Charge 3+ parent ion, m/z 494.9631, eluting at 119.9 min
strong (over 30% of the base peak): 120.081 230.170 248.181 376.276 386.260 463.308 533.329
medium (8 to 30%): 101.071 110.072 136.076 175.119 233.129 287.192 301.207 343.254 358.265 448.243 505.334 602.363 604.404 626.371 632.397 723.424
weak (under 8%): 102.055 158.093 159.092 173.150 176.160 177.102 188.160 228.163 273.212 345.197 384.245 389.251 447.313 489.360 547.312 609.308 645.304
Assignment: [TMT6plex]-GVFVQPYSK[TMT6plex] (prob. 0.99)
Calculated mass: 1481.8648 Da | Share of listed intensity explained: 68% | Cleavages seen: 8 of 8 | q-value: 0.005 | Source protein: Cytochrome f (petA, Q4G3D7) | Position in protein: 127-135 | Neutral mass: 1481.867 Da | Residues whose order the peaks leave open: none
Fragment ions: 101.071 imm Q; 120.081 imm F; 136.076 imm Y; 230.170 intact tag; 287.192 b1; 358.265 a2; 376.276 y1; 386.260 b2; 463.308 y2; 505.334 a3; 533.329 b3; 604.404 a4; 626.371 y3; 632.397 b4; 723.424 y4

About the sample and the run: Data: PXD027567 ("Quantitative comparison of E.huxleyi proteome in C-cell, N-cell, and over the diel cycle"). The sample was sourced from Emiliania huxleyi. The protein sample was treated with trypsin for digestion. The measurements used Q Exactive HF as the mass spectrometer and HCD for fragmentation.